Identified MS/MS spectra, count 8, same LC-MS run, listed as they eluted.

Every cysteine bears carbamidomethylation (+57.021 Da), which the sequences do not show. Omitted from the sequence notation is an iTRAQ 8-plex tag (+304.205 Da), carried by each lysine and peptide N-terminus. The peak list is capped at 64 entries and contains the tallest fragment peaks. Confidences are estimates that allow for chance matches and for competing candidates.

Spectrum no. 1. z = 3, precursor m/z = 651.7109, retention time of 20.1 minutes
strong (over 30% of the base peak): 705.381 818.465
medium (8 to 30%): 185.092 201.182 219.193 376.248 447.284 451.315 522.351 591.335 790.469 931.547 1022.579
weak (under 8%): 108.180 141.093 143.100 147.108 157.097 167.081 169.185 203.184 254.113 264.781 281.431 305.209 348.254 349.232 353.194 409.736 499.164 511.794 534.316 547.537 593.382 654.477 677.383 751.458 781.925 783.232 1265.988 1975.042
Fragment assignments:
451.315 y1 +K
522.351 y2 +A
593.382 y3 +A
751.458 y5 +TG
1022.579 y8 +PSS
511.794 y8++
376.248 b1 +A
447.284 b2 +A
534.316 b3 +S
591.335 b4 +G
705.381 b5 +N
818.465 b6 +I
931.547 b7 +I
348.254 a1
677.383 a5
790.469 a6
157.097 int. PS-CO
167.081 int. PS-H2O
185.092 int. PS
305.209 tag ion
Proposed peptide: AASGNIIPSSTGAAK (99%)

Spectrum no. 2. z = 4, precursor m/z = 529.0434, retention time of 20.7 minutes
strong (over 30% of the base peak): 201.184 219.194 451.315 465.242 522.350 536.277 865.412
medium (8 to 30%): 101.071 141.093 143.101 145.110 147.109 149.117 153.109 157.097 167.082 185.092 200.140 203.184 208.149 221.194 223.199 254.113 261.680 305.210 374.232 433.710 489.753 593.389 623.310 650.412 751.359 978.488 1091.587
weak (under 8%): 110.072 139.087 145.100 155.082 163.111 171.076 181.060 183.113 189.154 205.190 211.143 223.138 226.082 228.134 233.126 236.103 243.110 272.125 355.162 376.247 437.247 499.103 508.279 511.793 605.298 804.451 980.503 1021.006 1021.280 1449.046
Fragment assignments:
451.315 y1 +K
522.350 y2 +A
261.680 y2++
593.389 y3 +A
650.412 y4 +G
511.793 y8++
465.242 b1 +C
536.277 b2 +A
623.310 b3 +S
751.359 b4 +Q
865.412 b5 +N
978.488 b6 +I
1091.587 b7 +I
605.298 b3-H2O
437.247 a1
508.279 a2
157.097 int. PS-CO
167.082 int. PS-H2O
185.092 int. PS
200.140 int. NI-CO
211.143 int. IP
228.134 int. NI
243.110 int. QN
254.113 int. PSS-H2O
272.125 int. PSS
101.071 immonium Q
305.210 tag ion
Proposed peptide: CASQNIIPSSTGAAK (99%)

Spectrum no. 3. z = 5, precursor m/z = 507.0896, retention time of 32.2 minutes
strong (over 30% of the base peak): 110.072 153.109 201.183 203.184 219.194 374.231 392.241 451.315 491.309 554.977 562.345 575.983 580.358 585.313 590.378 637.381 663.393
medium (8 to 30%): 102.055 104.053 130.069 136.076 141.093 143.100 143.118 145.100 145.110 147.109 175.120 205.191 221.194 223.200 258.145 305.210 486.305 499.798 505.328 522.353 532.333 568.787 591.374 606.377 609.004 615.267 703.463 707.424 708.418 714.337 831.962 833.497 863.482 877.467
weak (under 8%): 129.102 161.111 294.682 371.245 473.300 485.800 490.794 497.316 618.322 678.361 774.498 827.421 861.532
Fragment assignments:
451.315 y1 +K
580.358 y2 +E
392.241 b1 +S
491.309 b2 +V
590.378 b3 +V
703.463 b4 +L
774.498 b5 +A
861.532 b6 +S
499.798 b7++ +H
877.467 b14++
585.313 b14+++
562.345 y2-H2O
473.300 b2-H2O
490.794 b7-H2O++
102.055 immonium E
110.072 immonium H
305.210 tag ion
Proposed peptide: SVVLASHLGRPDGCVVEK (99%)

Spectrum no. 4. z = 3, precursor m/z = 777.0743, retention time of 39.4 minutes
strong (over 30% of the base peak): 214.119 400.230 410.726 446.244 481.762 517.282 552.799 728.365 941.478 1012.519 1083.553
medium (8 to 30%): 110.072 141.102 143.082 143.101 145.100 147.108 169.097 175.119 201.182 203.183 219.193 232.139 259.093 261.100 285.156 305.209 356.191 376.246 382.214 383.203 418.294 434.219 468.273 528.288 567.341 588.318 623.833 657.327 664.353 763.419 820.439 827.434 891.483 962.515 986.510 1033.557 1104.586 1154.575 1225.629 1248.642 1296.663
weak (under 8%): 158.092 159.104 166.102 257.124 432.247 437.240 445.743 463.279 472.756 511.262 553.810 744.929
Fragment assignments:
175.119 y1 +R
232.139 y2 +G
400.230 y4 +PA
528.288 y5 +Q
657.327 y6 +E
728.365 y7 +A
827.434 y8 +V
941.478 y9 +N
1012.519 y10 +A
1083.553 y11 +A
1154.575 y12 +A
1225.629 y13 +A
1296.663 y14 +A
376.246 b1 +A
463.279 b2 +S
664.353 b5 +SGG
763.419 b6 +V
820.439 b7 +G
891.483 b8 +A
962.515 b9 +A
1033.557 b10 +A
1104.586 b11 +A
158.092 y1-NH3
383.203 y4-NH3
511.262 y5-NH3
141.102 int. PA-CO
143.082 int. AA
169.097 int. PA
214.119 int. NV
257.124 int. AAN
285.156 int. ANV
356.191 int. AANV
305.209 tag ion
Proposed peptide: ASSGGVGAAAAAAAANVAEQPAGR (99%)

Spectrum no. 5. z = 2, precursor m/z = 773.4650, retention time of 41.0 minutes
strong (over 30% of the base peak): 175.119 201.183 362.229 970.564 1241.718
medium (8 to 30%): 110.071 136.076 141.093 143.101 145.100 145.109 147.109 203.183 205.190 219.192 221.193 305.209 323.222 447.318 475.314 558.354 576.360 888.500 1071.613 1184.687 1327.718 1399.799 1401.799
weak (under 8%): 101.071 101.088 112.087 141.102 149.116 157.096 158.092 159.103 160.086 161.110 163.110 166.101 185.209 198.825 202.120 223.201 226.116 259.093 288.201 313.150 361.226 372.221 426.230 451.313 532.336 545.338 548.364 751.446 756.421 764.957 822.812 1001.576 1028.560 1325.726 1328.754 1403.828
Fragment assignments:
175.119 y1 +R
288.201 y2 +L
545.338 y5 +GVT
970.564 y9
1071.613 y10 +T
1184.687 y11 +L
362.229 b1 +G
475.314 b2 +L
576.360 b3 +T
888.500 b6 +PSQ
1001.576 b7 +I
158.092 y1-NH3
372.221 y3-NH3
558.354 b3-H2O
447.318 a2
548.364 a3
764.957 prec-NH3++
157.096 int. GV
313.150 int. PSQ
426.230 int. PSQI
101.071 immonium Q
112.087 immonium R-NH3
305.209 tag ion
Proposed peptide: GLTPSQIGVTLR (99%)

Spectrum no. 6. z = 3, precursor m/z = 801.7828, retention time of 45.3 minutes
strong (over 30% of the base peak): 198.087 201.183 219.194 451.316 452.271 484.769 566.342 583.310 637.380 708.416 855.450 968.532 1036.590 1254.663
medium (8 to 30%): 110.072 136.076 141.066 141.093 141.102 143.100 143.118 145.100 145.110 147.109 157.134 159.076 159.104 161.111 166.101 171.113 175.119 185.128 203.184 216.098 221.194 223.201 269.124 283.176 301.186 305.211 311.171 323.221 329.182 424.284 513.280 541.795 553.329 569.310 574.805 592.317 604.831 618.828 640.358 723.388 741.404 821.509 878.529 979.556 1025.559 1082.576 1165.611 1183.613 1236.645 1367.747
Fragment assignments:
451.316 y1 +K
566.342 y2 +D
637.380 y3 +A
708.416 y4 +A
821.509 y5 +I
878.529 y6 +G
979.556 y7 +T
1036.590 y8 +G
553.329 b2 +FT
640.358 b3 +S
741.404 b4 +T
855.450 b5 +N
968.532 b6 +L
1025.559 b7 +G
1082.576 b8 +G
1183.613 b9 +T
1254.663 b10 +A
1367.747 b11 +I
723.388 b4-H2O
1165.611 b9-H2O
1236.645 b10-H2O
424.284 a1
141.066 int. GT-H2O
143.118 int. LG-CO
157.134 int. AI-CO
159.076 int. GT
171.113 int. LG
185.128 int. AI
198.087 int. TN-H2O
216.098 int. TN
311.171 int. TNL-H2O
329.182 int. TNL
305.211 tag ion
Proposed peptide: FTSTNLGGTAIGTGIAADK (99%)

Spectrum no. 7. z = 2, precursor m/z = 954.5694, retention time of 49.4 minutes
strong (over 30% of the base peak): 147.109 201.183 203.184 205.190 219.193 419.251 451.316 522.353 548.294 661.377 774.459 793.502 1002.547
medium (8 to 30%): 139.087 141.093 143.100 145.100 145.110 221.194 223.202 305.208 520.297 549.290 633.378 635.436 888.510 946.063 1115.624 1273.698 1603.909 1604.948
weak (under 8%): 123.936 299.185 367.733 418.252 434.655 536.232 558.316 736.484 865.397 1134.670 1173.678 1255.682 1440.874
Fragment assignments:
451.316 y1 +K
522.353 y2 +A
635.436 y3 +I
736.484 y4 +T
793.502 y5 +G
1134.670 y8 +NNL
419.251 b1 +N
548.294 b2 +E
661.377 b3 +L
774.459 b4 +I
888.510 b5 +N
1002.547 b6 +N
1115.624 b7 +L
1273.698 b9 +GT
1255.682 b9-H2O
520.297 a2
633.378 a3
946.063 prec-NH3++
305.208 tag ion
Proposed peptide: NELINNLGTIAK (99%)

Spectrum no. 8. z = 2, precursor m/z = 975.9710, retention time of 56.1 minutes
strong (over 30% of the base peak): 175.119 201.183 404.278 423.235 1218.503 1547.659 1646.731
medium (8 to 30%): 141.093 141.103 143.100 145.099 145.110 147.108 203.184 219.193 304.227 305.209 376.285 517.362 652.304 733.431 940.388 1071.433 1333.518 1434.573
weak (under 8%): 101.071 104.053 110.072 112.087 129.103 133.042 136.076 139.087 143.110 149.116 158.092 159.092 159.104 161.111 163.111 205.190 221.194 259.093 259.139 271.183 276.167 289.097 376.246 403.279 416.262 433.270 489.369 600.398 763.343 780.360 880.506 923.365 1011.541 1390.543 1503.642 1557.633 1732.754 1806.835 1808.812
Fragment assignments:
175.119 y1 +R
276.167 y2 +T
423.235 y3 +F
652.304 y6 +GGD
780.360 y7 +Q
940.388 y8 +C
1071.433 y9 +M
1218.503 y10 +F
1333.518 y11 +D
1434.573 y12 +T
1547.659 y13 +I
404.278 b1 +V
517.362 b2 +I
733.431 b4 +TD
880.506 b5 +F
1011.541 b6 +M
158.092 y1-NH3
259.139 y2-NH3
763.343 y7-NH3
923.365 y8-NH3
600.398 b3-H2O
376.285 a1
489.369 a2
289.097 int. CQ
101.071 immonium Q
104.053 immonium M
112.087 immonium R-NH3
133.042 immonium C(cam)
305.209 tag ion
Proposed peptide: VITDFMCQGGDFTR (99%)

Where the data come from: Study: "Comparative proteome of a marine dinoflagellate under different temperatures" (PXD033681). The sample derives from Prorocentrum donghaiense. The study asks how temperature changes the proteome of the marine dinoflagellate Prorocentrum donghaiense. Cultures were acclimated semi-continuously at 19, 22, 25 and 28 °C, and two biological replicates per temperature were combined in one iTRAQ 8-plex set that was fractionated before LC-MS/MS. Sample conditions: material: cells; medium: K medium in filtered seawater (30 psu); itraq mix: 19, 22, 25 and 28 °C, two biological replicates each. The peptides result from digestion with trypsin. Instrument used: Q Exactive. Fragmentation used: HCD.